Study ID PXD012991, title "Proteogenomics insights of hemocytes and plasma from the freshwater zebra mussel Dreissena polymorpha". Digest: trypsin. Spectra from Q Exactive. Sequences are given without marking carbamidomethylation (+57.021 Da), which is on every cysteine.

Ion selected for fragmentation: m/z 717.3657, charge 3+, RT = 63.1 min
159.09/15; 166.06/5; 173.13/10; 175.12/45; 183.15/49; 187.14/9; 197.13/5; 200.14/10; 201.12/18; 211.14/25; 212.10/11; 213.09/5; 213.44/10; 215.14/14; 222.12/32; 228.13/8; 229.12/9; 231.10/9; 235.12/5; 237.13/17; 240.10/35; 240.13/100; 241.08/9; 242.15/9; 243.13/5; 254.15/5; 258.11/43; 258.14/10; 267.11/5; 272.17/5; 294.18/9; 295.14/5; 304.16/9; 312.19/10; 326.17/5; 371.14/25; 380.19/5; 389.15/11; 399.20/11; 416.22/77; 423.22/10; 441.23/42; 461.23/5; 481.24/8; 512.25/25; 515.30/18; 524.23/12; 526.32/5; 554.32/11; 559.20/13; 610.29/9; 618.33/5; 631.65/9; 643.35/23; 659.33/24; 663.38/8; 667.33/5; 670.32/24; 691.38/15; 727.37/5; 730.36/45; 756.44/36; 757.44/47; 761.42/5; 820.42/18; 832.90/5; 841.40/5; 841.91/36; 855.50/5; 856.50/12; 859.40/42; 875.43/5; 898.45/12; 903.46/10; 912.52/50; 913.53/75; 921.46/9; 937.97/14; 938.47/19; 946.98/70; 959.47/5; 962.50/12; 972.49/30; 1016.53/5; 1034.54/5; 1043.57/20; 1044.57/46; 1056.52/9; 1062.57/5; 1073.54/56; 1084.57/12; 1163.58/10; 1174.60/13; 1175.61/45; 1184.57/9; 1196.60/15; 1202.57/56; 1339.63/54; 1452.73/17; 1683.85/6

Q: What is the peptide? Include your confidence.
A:
1. EKPITELHETLEAFAHER | 99%

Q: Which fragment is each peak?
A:
y1 175.12
b2-H2O 240.13
b2 258.14
int(PIT-H2O) 294.18
y2 304.16
int(PIT) 312.19
int(ELH) 380.19
int(PITE) 441.23
int(TELH) 481.24
y4 512.25
int(PITEL) 554.32
y16(3+) 631.65
y5 659.33
y11(2+) 670.32
int(PITELH) 691.38
y6 730.36
y14-H2O(2+) 832.90
y7-H2O 841.40
y14(2+) 841.91
y7 859.40
y15(2+) 898.45
y16-H2O(2+) 937.97
y16-NH3(2+) 938.47
y16(2+) 946.98
y8 972.49
y9-NH3 1056.52
y9 1073.54
y10-H2O 1184.57
y10 1202.57
y11 1339.63
y12 1452.73